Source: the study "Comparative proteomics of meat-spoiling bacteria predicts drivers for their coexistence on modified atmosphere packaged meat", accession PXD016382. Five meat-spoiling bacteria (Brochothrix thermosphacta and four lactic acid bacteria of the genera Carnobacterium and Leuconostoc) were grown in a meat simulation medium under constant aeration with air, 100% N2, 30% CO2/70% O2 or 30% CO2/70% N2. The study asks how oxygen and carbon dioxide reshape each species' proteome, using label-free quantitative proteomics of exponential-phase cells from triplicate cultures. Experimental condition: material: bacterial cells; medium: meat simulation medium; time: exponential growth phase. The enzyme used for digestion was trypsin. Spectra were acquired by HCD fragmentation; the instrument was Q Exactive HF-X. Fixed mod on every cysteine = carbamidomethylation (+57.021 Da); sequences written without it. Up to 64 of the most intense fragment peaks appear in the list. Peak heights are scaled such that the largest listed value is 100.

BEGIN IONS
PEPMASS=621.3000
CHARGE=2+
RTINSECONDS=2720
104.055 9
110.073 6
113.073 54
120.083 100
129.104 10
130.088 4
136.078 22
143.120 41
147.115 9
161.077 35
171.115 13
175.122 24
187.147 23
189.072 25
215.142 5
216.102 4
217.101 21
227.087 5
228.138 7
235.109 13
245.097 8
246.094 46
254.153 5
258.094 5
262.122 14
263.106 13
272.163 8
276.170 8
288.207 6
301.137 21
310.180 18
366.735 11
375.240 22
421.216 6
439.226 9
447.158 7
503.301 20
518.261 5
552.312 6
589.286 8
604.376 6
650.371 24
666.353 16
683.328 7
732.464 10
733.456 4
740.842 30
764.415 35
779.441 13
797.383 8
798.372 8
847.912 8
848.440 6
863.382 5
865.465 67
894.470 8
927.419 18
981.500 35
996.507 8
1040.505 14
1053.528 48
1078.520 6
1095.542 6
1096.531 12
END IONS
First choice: GMGMTNFQSIR
Reliability: 0.99
Modifications: none
Monoisotopic mass: 1240.5693 Da
Error: +13.0 ppm
Share of listed intensity explained: 45%
Bond coverage: 9 of 10
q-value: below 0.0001
Protein: ABC transporter permease (CKN69_10935, A0A2R8A0P7)
Location: 114-124
Taxon: Carnobacterium divergens
Observed mass: 1240.585 Da
Stretches of unproven order: G1-M2
Assigned peaks:
y1	175.12
y2	288.21
y3	375.24
y4	503.30
y5	650.37
y6	764.42
y7	865.47
y8	996.51
y9	1053.53
b2	189.07
b3	246.09
y7-NH3	848.44
y9-H2O++	518.26
a2	161.08
internal TN	216.10
immonium M	104.06
immonium F	120.08
Likely also present: FNSDINLEYK/2 at m/z 621.81, with y1 147.12, b2 262.12, y2 310.18, y3 439.23, y4 552.31, y5 666.35, y6 779.44, y7 894.47, y8 981.50, y9 1095.54